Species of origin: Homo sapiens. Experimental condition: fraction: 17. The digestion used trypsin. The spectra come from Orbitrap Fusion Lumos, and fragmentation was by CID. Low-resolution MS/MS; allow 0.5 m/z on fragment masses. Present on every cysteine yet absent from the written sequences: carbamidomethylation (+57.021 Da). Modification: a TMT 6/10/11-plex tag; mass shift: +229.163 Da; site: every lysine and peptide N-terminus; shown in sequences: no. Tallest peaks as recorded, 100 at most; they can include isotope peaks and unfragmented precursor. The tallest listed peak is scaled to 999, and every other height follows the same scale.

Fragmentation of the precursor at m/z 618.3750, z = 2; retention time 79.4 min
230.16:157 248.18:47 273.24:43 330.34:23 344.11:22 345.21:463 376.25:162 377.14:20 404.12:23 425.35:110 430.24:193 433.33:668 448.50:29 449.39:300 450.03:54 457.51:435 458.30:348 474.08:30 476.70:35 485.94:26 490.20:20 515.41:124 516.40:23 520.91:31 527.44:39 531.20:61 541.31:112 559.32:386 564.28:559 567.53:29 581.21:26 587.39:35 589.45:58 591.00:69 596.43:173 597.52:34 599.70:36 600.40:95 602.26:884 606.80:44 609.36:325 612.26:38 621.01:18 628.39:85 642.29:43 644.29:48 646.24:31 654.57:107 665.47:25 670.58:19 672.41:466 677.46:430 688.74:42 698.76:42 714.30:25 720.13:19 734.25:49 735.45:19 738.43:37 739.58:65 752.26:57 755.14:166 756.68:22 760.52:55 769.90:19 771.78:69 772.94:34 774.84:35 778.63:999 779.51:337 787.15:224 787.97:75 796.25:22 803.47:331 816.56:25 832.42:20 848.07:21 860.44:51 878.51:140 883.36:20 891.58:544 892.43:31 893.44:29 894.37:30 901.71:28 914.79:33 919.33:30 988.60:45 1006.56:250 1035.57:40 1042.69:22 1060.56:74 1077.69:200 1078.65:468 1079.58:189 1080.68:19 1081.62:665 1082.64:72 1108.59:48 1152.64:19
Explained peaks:
- 376.25: y1 +K
- 433.33: y2 +G
- 564.28: y3 +M
- 677.46: y4 +L
- 778.63: y5 +T
- 891.58: y6 +L
- 345.21: b1 +D
- 559.32: b3 +LT
- 672.41: b4 +L
- 803.47: b5 +M
- 860.44: b6 +G
- 760.52: y5-H2O
- 541.31: b3-H2O
- 430.24: a2
- 609.36: precursor-H2O++
- 377.14: y1 M+1
- 779.51: y5 M+1
- 892.43: y6 M+1
Peptide: DLTLMGK (very strong)
Mods: only the fixed ones | Intensity explained: 45% | Protein match: ALS2 C-terminal-like protein (ALS2CL, Q60I27) | Species: Homo sapiens | Order not fixed by the main ion series: none